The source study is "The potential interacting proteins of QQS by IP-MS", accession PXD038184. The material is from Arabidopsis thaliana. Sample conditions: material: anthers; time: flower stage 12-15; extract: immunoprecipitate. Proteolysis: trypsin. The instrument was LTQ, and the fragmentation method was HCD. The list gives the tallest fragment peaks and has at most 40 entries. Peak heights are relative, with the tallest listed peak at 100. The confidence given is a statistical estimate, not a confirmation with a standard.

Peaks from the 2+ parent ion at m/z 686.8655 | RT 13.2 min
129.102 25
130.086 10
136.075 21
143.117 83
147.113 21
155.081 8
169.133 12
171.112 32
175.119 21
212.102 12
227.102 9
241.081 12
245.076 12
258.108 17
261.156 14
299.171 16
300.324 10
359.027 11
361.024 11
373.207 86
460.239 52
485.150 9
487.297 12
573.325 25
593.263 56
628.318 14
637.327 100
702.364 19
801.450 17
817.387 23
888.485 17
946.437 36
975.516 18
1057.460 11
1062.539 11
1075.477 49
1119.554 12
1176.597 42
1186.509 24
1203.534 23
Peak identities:
y1 +R	175.119
y5	487.297
y9	801.450
y10 +S	888.485
y11 +S	975.516
y12 +S	1062.539
y13 +G	1119.554
y14 +G	1176.597
y15++ +P	637.327
y15-H2O++	628.318
a2	169.133
internal PGG	212.102
Likeliest peptide: VPGGSSSGSAVAVAAR (prob. 99%)
Modified residues: none; Error: +4.2 ppm; Bonds covered: 9 of 15; Order not shown by the fragments: G8-V11, A12-A15
Likely interfering peptide: AVQEEDELSPEK/2 at m/z 687.33, with y1 147.113, b2 171.112, b3 299.171, y3 373.207, y4 460.239, y5 573.325, y6 702.364, y7 817.387, y8 946.437, y9 1075.477, y10 1203.534